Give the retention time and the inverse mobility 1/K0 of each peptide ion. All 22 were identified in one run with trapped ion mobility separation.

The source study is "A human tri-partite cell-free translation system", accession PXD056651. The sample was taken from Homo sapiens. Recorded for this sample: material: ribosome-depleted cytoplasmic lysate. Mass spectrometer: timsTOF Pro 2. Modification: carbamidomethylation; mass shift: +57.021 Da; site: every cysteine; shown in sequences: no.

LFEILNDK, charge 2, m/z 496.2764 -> 1/K0 0.827, RT 70.1 min
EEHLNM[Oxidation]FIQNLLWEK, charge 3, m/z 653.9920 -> 1/K0 0.836, RT 99.3 min
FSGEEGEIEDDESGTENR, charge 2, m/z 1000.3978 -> 1/K0 1.080, RT 34.2 min
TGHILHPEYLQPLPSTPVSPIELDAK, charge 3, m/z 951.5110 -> 1/K0 1.035, RT 84.1 min
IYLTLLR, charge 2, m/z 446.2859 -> 1/K0 0.825, RT 77.7 min
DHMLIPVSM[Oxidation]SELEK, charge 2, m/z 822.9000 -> 1/K0 1.058, RT 66.6 min
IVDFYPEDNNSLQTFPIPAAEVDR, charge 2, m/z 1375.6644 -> 1/K0 1.358, RT 103.7 min
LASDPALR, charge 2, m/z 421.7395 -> 1/K0 0.760, RT 25.8 min
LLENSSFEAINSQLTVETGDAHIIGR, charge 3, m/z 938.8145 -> 1/K0 1.104, RT 88.5 min
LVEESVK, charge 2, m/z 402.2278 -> 1/K0 0.745, RT 18.1 min
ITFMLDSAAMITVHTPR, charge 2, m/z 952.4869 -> 1/K0 1.256, RT 90.7 min
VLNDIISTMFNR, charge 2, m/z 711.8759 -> 1/K0 0.987, RT 97.2 min
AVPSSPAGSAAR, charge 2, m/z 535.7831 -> 1/K0 0.835, RT 18.1 min
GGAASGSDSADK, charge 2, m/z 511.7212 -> 1/K0 0.773, RT 2.4 min
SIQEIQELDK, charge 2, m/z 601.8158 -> 1/K0 0.901, RT 48.2 min
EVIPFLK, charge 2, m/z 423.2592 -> 1/K0 0.778, RT 69.6 min
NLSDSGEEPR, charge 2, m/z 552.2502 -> 1/K0 0.855, RT 15.2 min
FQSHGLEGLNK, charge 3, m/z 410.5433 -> 1/K0 0.715, RT 30.0 min
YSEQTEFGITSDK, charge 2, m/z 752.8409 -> 1/K0 0.994, RT 46.4 min
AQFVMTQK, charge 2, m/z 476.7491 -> 1/K0 0.816, RT 30.8 min
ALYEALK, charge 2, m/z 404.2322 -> 1/K0 0.763, RT 41.0 min
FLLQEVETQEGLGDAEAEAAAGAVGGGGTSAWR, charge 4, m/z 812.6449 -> 1/K0 1.082, RT 100.3 min